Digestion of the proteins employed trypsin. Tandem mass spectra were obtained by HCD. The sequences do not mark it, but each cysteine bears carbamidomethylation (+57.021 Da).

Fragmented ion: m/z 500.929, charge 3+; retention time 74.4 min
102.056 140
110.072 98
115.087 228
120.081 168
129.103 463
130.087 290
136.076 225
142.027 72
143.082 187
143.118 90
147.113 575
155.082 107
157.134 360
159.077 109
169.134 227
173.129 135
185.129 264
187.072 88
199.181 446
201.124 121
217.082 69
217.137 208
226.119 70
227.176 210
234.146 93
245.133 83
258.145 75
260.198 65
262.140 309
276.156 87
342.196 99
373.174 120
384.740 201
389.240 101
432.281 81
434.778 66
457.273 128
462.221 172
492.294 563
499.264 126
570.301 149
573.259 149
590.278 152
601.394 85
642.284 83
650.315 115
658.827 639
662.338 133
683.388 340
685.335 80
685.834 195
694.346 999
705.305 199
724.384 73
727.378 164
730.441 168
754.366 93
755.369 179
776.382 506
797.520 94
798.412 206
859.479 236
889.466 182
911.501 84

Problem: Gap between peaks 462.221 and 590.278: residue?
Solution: Gap 128.057: glutamine (Q), residue mass 128.059.

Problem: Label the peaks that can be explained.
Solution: 147.113 is y1 | 262.140 is y2 | 462.221 is y4 | 590.278 is y5 | 705.305 is y6 | 658.827 is y11^2 | 694.346 is y12^2 | 185.129 is b2 | 683.388 is b6 | 342.196 is b6^2 | 911.501 is b8 | 129.103 is y1-H2O | 130.087 is y1-NH3 | 373.174 is y3-H2O | 573.259 is y5-NH3 | 650.315 is y11-NH3^2 | 685.335 is y12-H2O^2 | 685.834 is y12-NH3^2 | 157.134 is a2 | 499.264 is internal LRND | 102.056 is Imm-E

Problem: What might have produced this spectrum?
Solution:
1) IALRNDLDQAEDK (prob. 0.99)

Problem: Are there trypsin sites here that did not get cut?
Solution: Yes; the enzyme missed 1, after R4.

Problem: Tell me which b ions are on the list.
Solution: b2, b6 and b8.

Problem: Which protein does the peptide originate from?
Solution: Rab GTPase-activating protein 1-like, isoform 10 (RABGAP1L, B7ZAP0), residues 42 to 54.

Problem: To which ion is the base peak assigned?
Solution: At m/z 694.346: y12^2, corresponding to the last 12 residues (ALRNDLDQAEDK), charge 2+.